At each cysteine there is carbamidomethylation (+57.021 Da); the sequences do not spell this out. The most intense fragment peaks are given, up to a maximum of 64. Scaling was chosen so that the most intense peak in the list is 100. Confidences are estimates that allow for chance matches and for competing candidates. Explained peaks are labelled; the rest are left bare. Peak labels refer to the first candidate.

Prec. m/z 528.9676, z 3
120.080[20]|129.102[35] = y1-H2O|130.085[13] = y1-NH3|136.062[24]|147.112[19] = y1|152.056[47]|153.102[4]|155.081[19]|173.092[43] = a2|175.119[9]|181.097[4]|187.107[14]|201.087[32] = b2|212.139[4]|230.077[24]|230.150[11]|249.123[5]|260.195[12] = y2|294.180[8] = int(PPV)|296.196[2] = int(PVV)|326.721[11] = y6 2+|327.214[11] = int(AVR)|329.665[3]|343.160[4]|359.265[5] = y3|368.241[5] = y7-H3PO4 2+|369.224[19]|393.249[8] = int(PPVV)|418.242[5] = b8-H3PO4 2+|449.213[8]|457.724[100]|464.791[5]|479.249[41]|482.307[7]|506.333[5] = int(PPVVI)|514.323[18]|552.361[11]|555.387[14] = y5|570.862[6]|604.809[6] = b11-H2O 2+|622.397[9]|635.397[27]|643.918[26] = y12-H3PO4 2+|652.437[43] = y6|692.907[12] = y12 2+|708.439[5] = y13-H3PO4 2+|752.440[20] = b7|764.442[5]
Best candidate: AEAVRPKT[Phospho]PPVVIK - firm, 99%
Elemental formula: C69H122N19O21P
Error: +0.6 ppm
From protein: Synapse-associated protein 1 (SYAP1, Q96A49)
Protein positions: 241-254
Taxon: Homo sapiens
Measured neutral mass: 1583.881 Da
Residues the ladder does not order: A1-E2, A3-K7, P10-V11

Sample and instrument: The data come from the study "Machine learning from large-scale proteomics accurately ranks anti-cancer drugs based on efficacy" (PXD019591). This one is from Homo sapiens. Sample details: material: cancer cell line. Peptides were generated by digestion with trypsin. Instrument of acquisition: Q Exactive Plus.